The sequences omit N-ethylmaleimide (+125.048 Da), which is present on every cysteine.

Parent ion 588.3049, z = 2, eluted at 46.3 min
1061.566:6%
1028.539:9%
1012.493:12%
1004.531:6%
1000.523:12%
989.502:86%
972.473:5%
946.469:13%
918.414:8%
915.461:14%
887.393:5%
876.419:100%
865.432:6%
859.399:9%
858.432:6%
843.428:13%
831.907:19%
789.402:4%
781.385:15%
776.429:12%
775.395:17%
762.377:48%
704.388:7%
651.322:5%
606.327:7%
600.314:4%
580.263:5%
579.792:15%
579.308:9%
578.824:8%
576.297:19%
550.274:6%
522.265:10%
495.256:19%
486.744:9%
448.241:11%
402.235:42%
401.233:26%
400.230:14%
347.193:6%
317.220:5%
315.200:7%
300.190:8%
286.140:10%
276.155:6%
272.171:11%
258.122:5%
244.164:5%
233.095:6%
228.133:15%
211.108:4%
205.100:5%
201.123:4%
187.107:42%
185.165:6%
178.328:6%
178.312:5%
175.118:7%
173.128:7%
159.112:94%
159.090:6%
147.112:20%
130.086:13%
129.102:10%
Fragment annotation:
  147.11 y_1+ +K
  276.16 y_2+ +E
  347.19 y_3+ +A
  448.24 y_4+ +T
  576.30 y_5+ +Q
  762.38 y_6+ +W
  876.42 y_7+ +N
  989.50 y_8+ +I
  495.26 y_8++
  187.11 b_2+ +SV
  300.19 b_3+ +I
  600.31 b_5+ +NW
  129.10 y_1-H2O+
  130.09 y_1-NH3+
  859.40 y_7-NH3+
  972.47 y_8-NH3+
  486.74 y_8-NH3++
  159.11 a_2+
  579.79 parent-NH3++
  228.13 internal IN
  159.09 Imm-W
Top candidate: SVINWQTAEK (confidence 0.99)
Precursor neutral mass: 1174.595 Da; Cleavage: one end was not made by the enzyme; Order not shown by the fragments: S1-V2

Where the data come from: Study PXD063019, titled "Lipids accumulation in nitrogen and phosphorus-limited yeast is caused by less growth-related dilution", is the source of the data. Species in the dataset: Yarrowia lipolytica and Rhodotorula toruloides. The sample: strain: IFO0880; material: cells; method: label-free data-dependent acquisition, Orbitrap Fusion Lumos. Proteins were cut into peptides with trypsin. The peptide ions were fragmented by HCD.